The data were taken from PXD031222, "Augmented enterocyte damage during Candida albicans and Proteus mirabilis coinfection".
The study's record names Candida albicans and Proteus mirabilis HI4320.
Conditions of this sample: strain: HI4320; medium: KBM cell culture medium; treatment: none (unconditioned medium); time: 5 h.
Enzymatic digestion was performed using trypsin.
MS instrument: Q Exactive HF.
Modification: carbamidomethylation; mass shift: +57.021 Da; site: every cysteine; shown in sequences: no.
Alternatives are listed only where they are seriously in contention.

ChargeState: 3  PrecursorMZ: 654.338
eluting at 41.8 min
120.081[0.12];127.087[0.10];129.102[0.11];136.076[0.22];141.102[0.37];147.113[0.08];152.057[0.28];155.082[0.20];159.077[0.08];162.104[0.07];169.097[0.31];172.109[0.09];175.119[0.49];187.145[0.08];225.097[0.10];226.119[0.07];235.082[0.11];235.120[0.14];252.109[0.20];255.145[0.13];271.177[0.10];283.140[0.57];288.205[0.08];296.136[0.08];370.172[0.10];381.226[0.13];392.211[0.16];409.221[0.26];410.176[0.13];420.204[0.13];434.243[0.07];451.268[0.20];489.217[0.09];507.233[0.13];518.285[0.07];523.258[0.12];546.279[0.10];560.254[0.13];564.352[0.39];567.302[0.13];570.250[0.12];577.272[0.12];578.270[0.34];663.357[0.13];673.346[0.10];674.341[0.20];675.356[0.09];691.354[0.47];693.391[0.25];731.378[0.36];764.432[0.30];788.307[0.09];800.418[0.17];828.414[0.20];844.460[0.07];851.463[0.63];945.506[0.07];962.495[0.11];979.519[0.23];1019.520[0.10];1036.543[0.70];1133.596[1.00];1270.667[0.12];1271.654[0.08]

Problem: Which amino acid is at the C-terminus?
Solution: R, arginine.

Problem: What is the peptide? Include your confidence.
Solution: PANHSALHPGQSAEIYLR
ID confidence: 99%

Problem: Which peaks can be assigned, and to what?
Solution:
internal PG-CO 127.087
Imm-Y 136.076
a2 141.102
internal PG 155.082
internal SA 159.077
b2 169.097
y1 175.119
internal HS 225.097
internal HP 235.120
internal NH 252.109
a3 255.145
y2-NH3 271.177
b3 283.140
y2 288.205
internal HSA 296.136
internal PGQS 370.172
internal HSAL 409.221
b4 420.204
y3-NH3 434.243
y3 451.268
b5-H2O 489.217
b5 507.233
b6-H2O 560.254
y4 564.352
y10++ 567.302
internal PGQSAE 570.250
b6 578.270
a7 663.357
b7-H2O 673.346
b7 691.354
y5 693.391
y6 764.432
a8 800.418
b8 828.414
y7 851.463
y8-NH3 962.495
y8 979.519
y9-NH3 1019.520
y9 1036.543
y10 1133.596
y11 1270.667

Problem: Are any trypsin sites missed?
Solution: None present.

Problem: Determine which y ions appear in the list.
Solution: y1, y2, y3, y4, y5, y6, y7, y8, y9, y10 and y11.